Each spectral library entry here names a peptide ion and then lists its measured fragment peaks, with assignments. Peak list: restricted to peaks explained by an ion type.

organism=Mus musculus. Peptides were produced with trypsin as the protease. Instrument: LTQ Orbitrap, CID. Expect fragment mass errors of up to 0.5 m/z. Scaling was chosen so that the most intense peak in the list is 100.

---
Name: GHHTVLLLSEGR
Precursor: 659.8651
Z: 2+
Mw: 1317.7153
mzs: [314.27,448.38,514.36,532.43,554.09,561.41,563.02,627.49,645.56,650.72,787.59,788.62,871.61,872.62,886.62,887.71,958.76,987.67,988.67,1106.73,1124.74,1125.80]
intensities: [15,19,13,8,54,15,88,9,13,100,31,14,13,7,16,8,9,39,19,8,33,15]
ion: ["b(3)-H2O","y(4)","b(5)-H2O","b(5)","y(10)-H2O++","y(5)","y(10)++","b(6)-H2O","b(6)","precursor-H2O++","y(7)","y(7) 13C","b(8)","b(8) 13C","y(8)","y(8) 13C","b(9)","y(9)","y(9) 13C","y(10)-H2O","y(10)","y(10) 13C"]
Confidence: secure, 99%